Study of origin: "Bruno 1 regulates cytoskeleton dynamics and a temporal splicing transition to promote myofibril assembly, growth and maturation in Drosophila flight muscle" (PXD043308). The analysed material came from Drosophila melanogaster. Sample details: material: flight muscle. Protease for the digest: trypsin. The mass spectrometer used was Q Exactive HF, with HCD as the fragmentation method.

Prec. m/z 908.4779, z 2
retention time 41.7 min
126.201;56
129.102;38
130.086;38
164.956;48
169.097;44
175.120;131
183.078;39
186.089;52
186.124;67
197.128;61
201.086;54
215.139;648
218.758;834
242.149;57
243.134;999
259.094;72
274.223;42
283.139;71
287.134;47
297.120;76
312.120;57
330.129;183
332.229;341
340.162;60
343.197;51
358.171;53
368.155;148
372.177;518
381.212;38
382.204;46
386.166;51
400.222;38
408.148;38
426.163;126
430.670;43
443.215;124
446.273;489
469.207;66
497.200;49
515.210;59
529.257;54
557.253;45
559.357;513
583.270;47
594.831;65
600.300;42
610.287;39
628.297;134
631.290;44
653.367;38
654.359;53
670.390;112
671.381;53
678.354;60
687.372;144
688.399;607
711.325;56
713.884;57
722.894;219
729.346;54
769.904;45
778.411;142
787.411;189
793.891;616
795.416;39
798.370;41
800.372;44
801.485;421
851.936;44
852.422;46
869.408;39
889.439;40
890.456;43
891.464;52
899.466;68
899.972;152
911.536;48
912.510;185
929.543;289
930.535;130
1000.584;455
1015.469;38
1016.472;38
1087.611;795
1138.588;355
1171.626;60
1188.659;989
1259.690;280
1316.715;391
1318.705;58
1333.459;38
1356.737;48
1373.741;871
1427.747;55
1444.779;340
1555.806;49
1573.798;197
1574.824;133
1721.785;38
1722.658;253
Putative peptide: LEEAGGATSAQIELNK[+57.0215]K, 70%
Peak identities: {"y2+": 332.229, "y3+": 446.273, "y4+": 559.357, "y5+": 688.399, "y6+": 801.485, "y7+": 929.543, "y8+": 1000.584, "y9+": 1087.611, "y10+": 1188.659, "y10++": 594.831, "y11+": 1259.690, "y12+": 1316.715, "y13+": 1373.741, "y13++": 687.372, "y14+": 1444.779, "y14++": 722.894, "y15++": 787.411, "y16++": 851.936, "b2+": 243.134, "b3+": 372.177, "b4+": 443.215, "b6+": 557.253, "b7+": 628.297, "b8+": 729.346, "b11+": 1015.469, "y1-H2O+": 129.102, "y1-NH3+": 130.086, "y5-H2O+": 670.390, "y7-H2O+": 911.536, "y7-NH3+": 912.510, "y10-NH3+": 1171.626, "y14-NH3+": 1427.747, "y14-H2O++": 713.884, "y15-H2O+": 1555.806, "y15-H2O++": 778.411, "b7-H2O+": 610.287, "b8-H2O+": 711.325, "b9-H2O+": 798.370, "b10-H2O+": 869.408, "a2+": 215.139, "a7+": 600.300, "precursor-H2O++": 899.466, "precursor-NH3++": 899.972, "internal-EA-H2O": 183.078, "internal-AGG": 186.089, "internal-EA": 201.086, "internal-QI": 242.149, "internal-EE": 259.094, "internal-SAQ": 287.134, "internal-EEA-H2O": 312.120, "internal-EEA": 330.129, "internal-SAQI": 400.222, "b11+ 13C": 1016.472}